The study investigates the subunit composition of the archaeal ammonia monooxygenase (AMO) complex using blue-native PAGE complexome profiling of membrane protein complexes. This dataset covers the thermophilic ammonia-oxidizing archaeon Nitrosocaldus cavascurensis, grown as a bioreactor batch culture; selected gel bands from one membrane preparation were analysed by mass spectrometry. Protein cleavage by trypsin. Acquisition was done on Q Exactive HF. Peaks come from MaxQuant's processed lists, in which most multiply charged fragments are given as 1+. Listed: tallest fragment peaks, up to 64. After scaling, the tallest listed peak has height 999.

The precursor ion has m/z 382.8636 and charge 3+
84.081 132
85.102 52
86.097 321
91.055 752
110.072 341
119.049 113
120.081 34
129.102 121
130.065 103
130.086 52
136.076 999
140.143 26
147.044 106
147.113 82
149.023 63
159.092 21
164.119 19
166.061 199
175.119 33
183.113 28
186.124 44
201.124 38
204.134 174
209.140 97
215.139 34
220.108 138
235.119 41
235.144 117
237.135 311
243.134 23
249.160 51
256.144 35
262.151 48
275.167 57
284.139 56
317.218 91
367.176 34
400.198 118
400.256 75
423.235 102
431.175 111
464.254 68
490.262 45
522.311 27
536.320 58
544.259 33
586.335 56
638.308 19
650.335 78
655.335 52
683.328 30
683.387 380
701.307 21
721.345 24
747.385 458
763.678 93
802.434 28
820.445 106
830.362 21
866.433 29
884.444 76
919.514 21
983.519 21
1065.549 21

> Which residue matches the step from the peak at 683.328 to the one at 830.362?
A difference of 147.034 is observed; it matches methionine (M) with oxidation, residue mass 147.035.

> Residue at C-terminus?
K, that is, lysine.

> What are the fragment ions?
y1 = 147.113, y2 = 204.134, y3 = 317.218, y4 = 464.254, y5 = 650.335, y6 = 747.385, y7 = 884.444, y8 = 983.519, b3 = 400.198, b5 = 683.328, b6 = 830.362, y1-18 = 129.102, y1-17 = 130.086, y2-18 = 186.124, y4-64 = 400.256, y5-64 = 586.335, y6-64 = 683.387, y7-64 = 820.445, y8-64 = 919.514, a2 = 235.144, a5 = 655.335, VH-28 internal = 209.140, HP internal = 235.119, VH internal = 237.135, PW-28 internal = 256.144, PW internal = 284.139, PWM(ox) internal = 431.175, PWM(ox)I internal = 544.259, Imm-K-17 = 84.081, Imm-L/I = 86.097, Imm-H = 110.072, Imm-Y = 136.076, Imm-W = 159.092

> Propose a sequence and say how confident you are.
YVHPWM(ox)IGK (almost certain, 99%)

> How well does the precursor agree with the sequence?
The expected m/z is 382.8637, making the error -0.2 ppm.

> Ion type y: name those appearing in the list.
y1, y2, y3, y4, y5, y6, y7 and y8.